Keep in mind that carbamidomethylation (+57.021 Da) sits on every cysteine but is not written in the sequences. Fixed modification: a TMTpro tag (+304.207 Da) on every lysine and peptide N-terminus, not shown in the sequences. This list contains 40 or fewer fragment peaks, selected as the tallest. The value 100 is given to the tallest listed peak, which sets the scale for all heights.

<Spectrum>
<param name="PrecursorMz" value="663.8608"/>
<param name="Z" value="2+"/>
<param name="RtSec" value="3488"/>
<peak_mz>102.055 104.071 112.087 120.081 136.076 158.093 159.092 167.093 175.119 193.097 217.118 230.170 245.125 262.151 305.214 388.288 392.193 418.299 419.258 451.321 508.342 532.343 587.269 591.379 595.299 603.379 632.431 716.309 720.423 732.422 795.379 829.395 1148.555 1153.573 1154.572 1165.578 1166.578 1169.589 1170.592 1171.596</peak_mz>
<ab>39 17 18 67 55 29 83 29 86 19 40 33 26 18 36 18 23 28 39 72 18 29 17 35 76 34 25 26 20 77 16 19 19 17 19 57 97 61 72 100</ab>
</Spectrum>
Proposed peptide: NLAEWFSR (confidence 99%)
Mods: only the fixed ones
Molecular formula: C55[13C]7H92N14[15N]2O16
Cleavages seen: 6 of 7
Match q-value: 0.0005
Species: Homo sapiens
Measured neutral mass: 1325.707 Da
Residues whose order the peaks leave open: W5-F6
Ion assignments: 102.055 = imm(E) | 112.087 = imm(R-NH3) | 120.081 = imm(F) | 158.093 = y(1)-NH3 | 159.092 = imm(W) | 175.119 = y(1) | 245.125 = y(2)-NH3 | 262.151 = y(2) | 305.214 = intact tag | 392.193 = y(3)-NH3 | 419.258 = b(1) | 532.343 = b(2) | 595.299 = y(4) | 603.379 = b(3) | 732.422 = b(4) | 795.379 = y(6)

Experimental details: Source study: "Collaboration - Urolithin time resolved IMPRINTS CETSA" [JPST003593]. Taxon: Homo sapiens. The sample: strain: HEK293; material: cells; fraction: 18. The digestion used trypsin. Instrument and fragmentation method: Q Exactive, HCD.